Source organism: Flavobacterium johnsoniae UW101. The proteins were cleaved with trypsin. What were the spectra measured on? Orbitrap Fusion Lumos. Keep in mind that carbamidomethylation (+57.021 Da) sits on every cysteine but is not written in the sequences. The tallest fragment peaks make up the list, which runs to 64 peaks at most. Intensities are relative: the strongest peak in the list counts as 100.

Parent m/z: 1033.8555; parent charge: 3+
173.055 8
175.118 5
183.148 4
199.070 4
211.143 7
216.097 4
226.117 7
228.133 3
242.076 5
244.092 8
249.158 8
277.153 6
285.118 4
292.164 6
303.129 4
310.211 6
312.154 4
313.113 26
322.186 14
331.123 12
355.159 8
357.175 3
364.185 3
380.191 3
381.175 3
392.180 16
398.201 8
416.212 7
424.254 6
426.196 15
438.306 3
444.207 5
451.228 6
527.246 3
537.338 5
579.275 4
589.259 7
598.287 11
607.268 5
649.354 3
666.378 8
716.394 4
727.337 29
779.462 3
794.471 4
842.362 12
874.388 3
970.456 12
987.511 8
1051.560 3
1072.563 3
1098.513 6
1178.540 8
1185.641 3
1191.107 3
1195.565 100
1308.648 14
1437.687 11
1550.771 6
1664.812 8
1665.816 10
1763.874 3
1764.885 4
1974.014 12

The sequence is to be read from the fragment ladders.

The precursor has m/z 1033.8555 and charge 3+, which gives a neutral mass of 3098.545 Da.

y ladder, read from the C-terminal end, beginning with water plus a proton (19.018):
y1 175.118: +156.100 = R
y2 322.186: +147.068 = F
y3 451.228: +129.042 = E
y5 727.337: +276.109 = possibly E + F
y6 842.362: +115.025 = D
y7 970.456: +128.094 = K
y8 1098.513: +128.057 = Q
y9 1195.565: +97.052 = P
y10 1308.648: +113.083 = L/I
y11 1437.687: +129.039 = E
y12 1550.771: +113.084 = L/I
y13 1664.812: +114.041 = N
y14 1763.874: +99.062 = V
y16 1974.014: +210.140 = possibly L/I + P
From the end of the y ladder to the whole peptide (MH+): 1125.54 = a stretch that the mass alone does not identify

The b ladder begins at 1.007 (a proton) and is read from the N-terminus:
b2 173.055: +172.048 = possibly D + G
b3 244.092: +71.037 = A
b4 331.123: +87.031 = S
b5 444.207: +113.084 = L/I
b6 607.268: +163.061 = Y

b 607.268 plus y 1974.014 differs from the neutral mass plus two protons by 519.28 = a stretch that the mass alone does not identify

These singly charged ions give only part of the sequence: {172.048}ASLY{519.28}{210.140}VNLELPQKD{276.109}EFR. Leu and Ile weigh the same, so both are written L.

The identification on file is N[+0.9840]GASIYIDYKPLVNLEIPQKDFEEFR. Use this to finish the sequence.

- N[+0.9840]G: calculated 172.048, observed 172.048
- IDYK: calculated 519.269, observed 519.28
- PL: calculated 210.137, observed 210.140
- FE: calculated 276.111, observed 276.109
Peptide mass: 3098.560 Da (calculated).

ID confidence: high
Fragment ions: y1 +R 175.118, y2 +F 322.186, y3 +E 451.228, y3^2+ 226.117, y5 +FE 727.337, y6 +D 842.362, y7 +K 970.456, y8 +Q 1098.513, y9 +P 1195.565, y9^2+ 598.287, y10 +I 1308.648, y11 +E 1437.687, y12 +L 1550.771, y13 +N 1664.812, y14 +V 1763.874, y16 +PL 1974.014, y16^2+ 987.511, y17^2+ +K 1051.560, b2 +N[+0.9840]G 173.055, b3 +A 244.092, b4 +S 331.123, b5 +I 444.207, b6 +Y 607.268, y9-17 1178.540, b4-18 313.113, b5-18 426.196, b6-18 589.259, a3 216.097, a4 303.129, a5 416.212, a6 579.275, internal PL-28 183.148, internal PL 211.143, internal NL 228.133, internal IY-28 249.158, internal IY 277.153, internal YK 292.164, internal PLV 310.211, internal NLE 357.175, internal SIY 364.185, internal YID 392.180, internal PLVN 424.254, internal KPLV 438.306, internal PLVNL 537.338, internal PLVNLE 666.378, y13 isotope 1665.816, y14 isotope 1764.885